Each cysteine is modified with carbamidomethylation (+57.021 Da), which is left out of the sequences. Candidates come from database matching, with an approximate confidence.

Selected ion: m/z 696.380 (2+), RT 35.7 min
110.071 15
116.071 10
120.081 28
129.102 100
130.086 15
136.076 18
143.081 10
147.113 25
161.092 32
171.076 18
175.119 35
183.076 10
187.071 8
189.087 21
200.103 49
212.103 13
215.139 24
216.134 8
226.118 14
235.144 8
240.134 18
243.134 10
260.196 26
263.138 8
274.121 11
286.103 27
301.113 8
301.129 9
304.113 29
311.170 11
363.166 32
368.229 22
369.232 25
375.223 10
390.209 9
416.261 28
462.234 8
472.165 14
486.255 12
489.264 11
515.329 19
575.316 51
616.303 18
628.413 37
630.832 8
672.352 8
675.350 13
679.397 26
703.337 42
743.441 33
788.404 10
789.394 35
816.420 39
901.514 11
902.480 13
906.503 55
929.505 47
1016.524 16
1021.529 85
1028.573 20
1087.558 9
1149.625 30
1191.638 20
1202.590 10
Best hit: LEKDYDLVGALR (almost certain)
Elemental formula: C62H102N16O20
Calculated mass: 1390.7456 Da
Cleavages seen: 8 of 11
Labelled peaks:
y9 1021.53
y8 906.50
y10^2 575.32
y6 628.41
y1 175.12
y7 743.44
y10 1149.63
y4 416.26
a2 215.14
y5 515.33
imm. Y 136.08
b4 486.26
b2 243.13
y11-H2O^2 630.83
Probable co-eluting peptide: AQYVLISPEAGSR, charge 2, m/z 695.87; its peaks: b2 200.10, b3 363.17, y4 390.21, b4 462.23, y6 616.30, y7 703.34, y8 816.42, y9 929.51, y10 1028.57, y11 1191.64

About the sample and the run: Digestion protease: trypsin. Spectra were acquired on Q Exactive HF-X.